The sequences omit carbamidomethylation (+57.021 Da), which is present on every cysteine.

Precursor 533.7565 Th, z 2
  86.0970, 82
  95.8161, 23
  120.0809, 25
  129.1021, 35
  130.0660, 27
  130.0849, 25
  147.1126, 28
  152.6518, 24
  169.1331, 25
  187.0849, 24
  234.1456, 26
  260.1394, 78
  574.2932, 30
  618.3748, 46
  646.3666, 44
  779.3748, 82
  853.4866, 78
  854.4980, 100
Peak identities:
  147.1126 y1
  234.1456 y2
  779.3748 y7
  129.1021 y1-H2O
  130.0849 y1-NH3
  260.1394 a2
  86.0970 imm L/I
Sequence: TWTSELDSK
Match probability: 90%
Theoretical neutral mass: 1065.4979 Da | Share of listed intensity explained: 44% | Bond coverage: 3 of 8 | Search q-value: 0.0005 | Precursor neutral mass: 1065.498 Da | Order taken from the database: T1-W2, T3-D7

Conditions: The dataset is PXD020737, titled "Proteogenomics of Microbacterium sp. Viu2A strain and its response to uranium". Origin (species): Microbacterium sp. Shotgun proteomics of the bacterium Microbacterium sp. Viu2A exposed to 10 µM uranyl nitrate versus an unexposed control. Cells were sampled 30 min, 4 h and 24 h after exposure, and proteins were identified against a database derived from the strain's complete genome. Sample conditions: strain: Viu2A. enzyme=trypsin. Source instrument: Q Exactive HF.